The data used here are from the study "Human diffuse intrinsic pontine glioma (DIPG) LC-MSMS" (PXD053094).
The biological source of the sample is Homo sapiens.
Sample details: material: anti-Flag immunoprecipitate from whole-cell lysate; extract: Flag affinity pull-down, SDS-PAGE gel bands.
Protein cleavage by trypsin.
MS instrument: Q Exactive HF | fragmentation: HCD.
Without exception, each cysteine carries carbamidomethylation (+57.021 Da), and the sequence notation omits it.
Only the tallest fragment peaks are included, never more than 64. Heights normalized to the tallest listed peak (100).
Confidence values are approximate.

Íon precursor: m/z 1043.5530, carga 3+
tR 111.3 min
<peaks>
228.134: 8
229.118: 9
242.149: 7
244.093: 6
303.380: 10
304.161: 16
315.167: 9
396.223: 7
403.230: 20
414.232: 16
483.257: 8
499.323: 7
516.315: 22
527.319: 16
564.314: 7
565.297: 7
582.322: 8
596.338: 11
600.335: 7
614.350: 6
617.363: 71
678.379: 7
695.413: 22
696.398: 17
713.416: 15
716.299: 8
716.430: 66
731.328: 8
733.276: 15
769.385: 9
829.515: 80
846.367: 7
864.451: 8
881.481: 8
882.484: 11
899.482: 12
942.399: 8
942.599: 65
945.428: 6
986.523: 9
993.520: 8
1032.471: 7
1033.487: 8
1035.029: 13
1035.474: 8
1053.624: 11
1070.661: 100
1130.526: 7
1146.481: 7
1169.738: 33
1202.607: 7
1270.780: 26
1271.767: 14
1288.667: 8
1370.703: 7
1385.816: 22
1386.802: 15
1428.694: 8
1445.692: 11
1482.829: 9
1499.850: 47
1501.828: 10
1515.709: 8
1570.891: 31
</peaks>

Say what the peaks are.
* 304.161 = y2
* 403.230 = y3
* 516.315 = y4
* 617.363 = y5
* 716.430 = y6
* 829.515 = y7
* 942.599 = y8
* 1070.661 = y9
* 1169.738 = y10
* 1270.780 = y11
* 1385.816 = y12
* 1499.850 = y13
* 1570.891 = y14
* 414.232 = b4
* 527.319 = b5
* 614.350 = b6
* 713.416 = b7
* 986.523 = b9
* 1202.607 = b11
* 1445.692 = b13
* 600.335 = y5-17
* 1053.624 = y9-17
* 1482.829 = y13-17
* 396.223 = b4-18
* 596.338 = b6-18
* 695.413 = b7-18
* 696.398 = b7-17
* 881.481 = b8-18
* 882.484 = b8-17
* 499.323 = a5
* 228.134 = internal NL
* 229.118 = internal DL
* 242.149 = internal QL
* 244.093 = internal QD
* 315.167 = internal ISN

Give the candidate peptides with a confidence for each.
VISNLSVWSSEQDLANDTVQLLVTLVER - confident, 99%

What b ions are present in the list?
b4, b5, b6, b7, b9, b11 and b13.

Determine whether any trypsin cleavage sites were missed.
No site was missed.

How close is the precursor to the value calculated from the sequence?
m/z calculated: 1043.5540. Resulting error: -0.9 ppm.